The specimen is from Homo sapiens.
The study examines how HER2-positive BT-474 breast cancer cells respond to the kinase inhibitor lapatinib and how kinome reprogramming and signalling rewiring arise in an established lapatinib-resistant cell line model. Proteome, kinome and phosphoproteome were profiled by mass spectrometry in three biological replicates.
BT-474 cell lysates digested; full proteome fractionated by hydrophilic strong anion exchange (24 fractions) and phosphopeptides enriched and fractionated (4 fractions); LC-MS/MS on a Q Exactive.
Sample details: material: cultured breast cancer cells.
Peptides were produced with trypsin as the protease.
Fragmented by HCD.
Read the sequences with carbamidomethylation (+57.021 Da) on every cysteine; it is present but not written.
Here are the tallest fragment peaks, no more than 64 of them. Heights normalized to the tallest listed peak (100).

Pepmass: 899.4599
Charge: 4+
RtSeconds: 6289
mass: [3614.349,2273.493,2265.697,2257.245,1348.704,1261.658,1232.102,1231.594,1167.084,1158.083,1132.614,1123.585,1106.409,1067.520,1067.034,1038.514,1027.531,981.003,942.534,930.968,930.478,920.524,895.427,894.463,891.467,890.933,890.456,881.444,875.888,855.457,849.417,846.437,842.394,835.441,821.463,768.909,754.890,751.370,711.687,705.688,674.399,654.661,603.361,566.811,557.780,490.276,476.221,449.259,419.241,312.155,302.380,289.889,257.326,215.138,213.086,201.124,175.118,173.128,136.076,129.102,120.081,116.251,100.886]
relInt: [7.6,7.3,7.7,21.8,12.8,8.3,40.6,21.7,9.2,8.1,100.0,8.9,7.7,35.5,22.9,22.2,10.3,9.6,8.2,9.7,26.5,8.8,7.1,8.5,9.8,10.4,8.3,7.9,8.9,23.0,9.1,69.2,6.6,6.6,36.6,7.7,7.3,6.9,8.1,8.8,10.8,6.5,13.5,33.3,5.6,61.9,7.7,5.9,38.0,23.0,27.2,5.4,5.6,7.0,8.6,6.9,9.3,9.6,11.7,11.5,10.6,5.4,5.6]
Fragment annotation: 175.118 = y1; 419.241 = y3; 490.276 = y4; 603.361 = y5; 674.399 = y6; 821.463 = y7; 920.524 = y8; 1132.614 = y10; 566.811 = y10^2; 1261.658 = y11; 1348.704 = y12; 201.124 = b2; 846.437 = b15^2; 930.478 = b17^2; 981.003 = b18^2; 1038.514 = b19^2; 1067.034 = b20^2; 711.687 = b20^3; 1167.084 = b22^2; 1231.594 = b23^2; 894.463 = y17-18^2; 312.155 = b3-17; 1158.083 = b22-18^2; 173.128 = a2; 213.086 = internal PD; 120.081 = Imm-F; 1232.102 = b23^2 iso1
Interpretation: TVQGGRKNQFQAFTQPATDGLSEPDVFAIAPFR selected as M+1
How sure: fairly high
Molecular formula: C161H245N45O49
Bond coverage: 16 of 32
Source protein: Uncharacterized protein FLJ45252 (Q6ZSR9)
Taxon: Homo sapiens
Order not shown by the fragments: T1-V2, Q3-Q15, P16-A17, P24-D25, P31-F32